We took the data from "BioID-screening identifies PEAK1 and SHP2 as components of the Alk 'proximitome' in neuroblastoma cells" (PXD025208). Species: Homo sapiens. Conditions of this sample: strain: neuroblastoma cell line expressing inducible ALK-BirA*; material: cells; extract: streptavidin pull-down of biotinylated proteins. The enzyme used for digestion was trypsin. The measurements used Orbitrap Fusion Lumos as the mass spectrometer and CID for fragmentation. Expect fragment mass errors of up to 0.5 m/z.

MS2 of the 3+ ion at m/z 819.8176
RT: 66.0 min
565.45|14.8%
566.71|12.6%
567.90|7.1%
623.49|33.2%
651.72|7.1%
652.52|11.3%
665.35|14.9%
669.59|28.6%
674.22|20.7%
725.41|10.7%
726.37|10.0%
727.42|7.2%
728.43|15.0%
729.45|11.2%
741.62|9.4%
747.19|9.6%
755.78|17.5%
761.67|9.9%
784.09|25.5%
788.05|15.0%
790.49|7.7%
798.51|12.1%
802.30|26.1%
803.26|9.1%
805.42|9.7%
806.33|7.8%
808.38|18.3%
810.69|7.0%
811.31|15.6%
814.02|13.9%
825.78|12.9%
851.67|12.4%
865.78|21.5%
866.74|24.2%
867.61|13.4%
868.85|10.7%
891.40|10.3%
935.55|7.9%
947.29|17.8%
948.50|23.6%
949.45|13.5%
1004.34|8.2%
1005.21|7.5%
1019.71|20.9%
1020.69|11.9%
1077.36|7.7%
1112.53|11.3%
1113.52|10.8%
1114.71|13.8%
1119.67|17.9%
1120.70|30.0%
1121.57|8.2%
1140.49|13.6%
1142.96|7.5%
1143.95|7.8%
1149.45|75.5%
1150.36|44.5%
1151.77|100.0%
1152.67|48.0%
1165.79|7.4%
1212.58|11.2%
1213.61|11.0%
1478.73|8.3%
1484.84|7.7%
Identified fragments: 565.45 is y2, 728.43 is y3, 891.40 is y4, 948.50 is y5, 1212.58 is y7, 623.49 is b6++, 674.22 is b7++, 784.09 is b9++, 865.78 is b10++, 947.29 is b11++, 1004.34 is b12++, 1114.71 is b5-H2O, 755.78 is b8++ or y10++, 814.02 is precursor-H2O+++, 949.45 is y5 isotope
Plausible peptides:
1. (tmtpro)-IK(tmtpro)PNAITYGYYNK(tmtpro) - near certain, 99%
Mods: a TMTpro tag on the N-terminus, a TMTpro tag on K2 and a TMTpro tag on K13; Molecular formula: C97[13C]21H184N20[15N]6O29; Theoretical neutral mass: 2456.4249 Da; Precursor mass error: +2.5 ppm; Explained intensity: 24%; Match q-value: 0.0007; Protein match: DENN domain-containing protein 4C (DENND4C, Q5VZ89); Residues: 851-863; Species: Homo sapiens; Order not fixed by the main ion series: I1-I6